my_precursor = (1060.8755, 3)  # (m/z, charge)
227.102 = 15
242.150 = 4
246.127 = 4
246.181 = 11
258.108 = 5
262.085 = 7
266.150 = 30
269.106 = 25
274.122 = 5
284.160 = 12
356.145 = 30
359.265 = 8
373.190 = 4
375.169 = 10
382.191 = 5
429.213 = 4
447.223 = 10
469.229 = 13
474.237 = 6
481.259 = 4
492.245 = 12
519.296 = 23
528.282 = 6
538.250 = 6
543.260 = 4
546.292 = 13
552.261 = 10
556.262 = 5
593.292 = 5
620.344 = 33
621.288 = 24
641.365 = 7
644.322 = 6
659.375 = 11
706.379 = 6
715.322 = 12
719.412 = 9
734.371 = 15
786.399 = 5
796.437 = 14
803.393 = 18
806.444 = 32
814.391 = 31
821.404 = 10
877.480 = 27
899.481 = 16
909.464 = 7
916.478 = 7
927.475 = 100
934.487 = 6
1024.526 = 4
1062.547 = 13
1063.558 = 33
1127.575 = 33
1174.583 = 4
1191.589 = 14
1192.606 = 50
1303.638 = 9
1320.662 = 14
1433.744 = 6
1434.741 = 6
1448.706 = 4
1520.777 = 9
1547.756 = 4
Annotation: 246.18 -> y2 +VK, 359.27 -> y3 +L, 519.30 -> y4 +C[Carbamidomethyl], 620.34 -> y5 +T, 719.41 -> y6 +V, 806.44 -> y7 +S, 877.48 -> y8 +A, 1063.56 -> y9 +W, 1320.66 -> y11 +QE, 1433.74 -> y12 +L, 1520.78 -> y13 +S, 1127.58 -> y20^2, 269.11 -> b2 +HM, 227.10 -> b4^2 +PS, 552.26 -> b5 +V, 715.32 -> b6 +Y, 814.39 -> b7 +V, 927.48 -> b8 +L, 1024.53 -> b9 +P, 1547.76 -> b14, 1174.58 -> y10-H2O, 1303.64 -> y11-NH3, 909.46 -> b8-H2O, 786.40 -> a7, 899.48 -> a8, 242.15 -> internal-LQ, 246.13 -> internal-C[Carbamidomethyl]L-CO, 258.11 -> internal-QE, 262.09 -> internal-TC[Carbamidomethyl], 266.15 -> internal-PPA, 274.12 -> internal-C[Carbamidomethyl]L, 284.16 -> internal-PSV, 356.15 -> internal-PEE, 373.19 -> internal-C[Carbamidomethyl]LV, 375.17 -> internal-TC[Carbamidomethyl]L, 447.22 -> internal-PSVY, 469.23 -> internal-PEEL, 474.24 -> internal-VTC[Carbamidomethyl]L, 492.25 -> internal-PPAPE, 546.29 -> internal-PSVYV, 556.26 -> internal-PEELS, 621.29 -> internal-PPAPEE, 659.38 -> internal-PSVYVL, 1434.74 -> y12 M+1
Top candidate: HMPSVYVLPPAPEELSLQEWASVTC[Carbamidomethyl]LVK (99%)
Formula: C145H226N34O42S2
Theoretical neutral mass: 3179.6035 Da
Precursor mass error: +0.4 ppm
Backbone bonds with an ion: 19 of 27
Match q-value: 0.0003
Residues whose order the peaks leave open: H1-M2, P3-S4, P10-E14, Q18-E19, V27-K28

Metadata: The protease used was trypsin. MS2 spectra: HCD, acquired on Q Exactive.